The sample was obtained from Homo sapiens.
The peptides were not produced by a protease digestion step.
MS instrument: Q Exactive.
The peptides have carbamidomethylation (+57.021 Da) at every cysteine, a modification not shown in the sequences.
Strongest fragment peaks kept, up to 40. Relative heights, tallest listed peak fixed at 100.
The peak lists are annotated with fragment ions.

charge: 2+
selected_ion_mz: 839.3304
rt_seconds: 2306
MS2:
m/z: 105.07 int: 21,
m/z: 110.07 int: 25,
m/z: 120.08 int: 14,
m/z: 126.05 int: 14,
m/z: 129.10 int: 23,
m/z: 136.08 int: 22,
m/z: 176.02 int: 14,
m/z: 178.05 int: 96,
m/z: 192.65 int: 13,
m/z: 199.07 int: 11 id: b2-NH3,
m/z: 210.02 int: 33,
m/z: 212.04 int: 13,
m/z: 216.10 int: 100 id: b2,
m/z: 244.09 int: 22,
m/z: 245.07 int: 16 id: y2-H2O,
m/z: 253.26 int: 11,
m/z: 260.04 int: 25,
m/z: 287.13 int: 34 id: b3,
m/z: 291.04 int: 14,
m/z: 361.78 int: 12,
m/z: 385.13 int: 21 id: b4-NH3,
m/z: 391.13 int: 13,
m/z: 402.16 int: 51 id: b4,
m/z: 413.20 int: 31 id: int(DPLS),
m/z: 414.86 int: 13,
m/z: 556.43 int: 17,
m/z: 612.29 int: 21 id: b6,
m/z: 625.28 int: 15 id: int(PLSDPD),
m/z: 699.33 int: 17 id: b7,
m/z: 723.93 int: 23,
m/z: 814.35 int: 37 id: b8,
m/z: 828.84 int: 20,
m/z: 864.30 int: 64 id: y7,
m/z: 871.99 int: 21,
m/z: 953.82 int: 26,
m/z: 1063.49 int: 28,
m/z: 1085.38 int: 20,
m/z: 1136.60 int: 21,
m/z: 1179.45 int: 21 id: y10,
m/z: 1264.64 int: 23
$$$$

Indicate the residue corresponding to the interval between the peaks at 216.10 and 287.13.
The spacing comes out at 71.03. That corresponds to alanine (A), residue mass 71.04.

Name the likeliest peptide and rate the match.
#1 SQADPLSDPDQM[Oxidation]NED [very strong, 98%]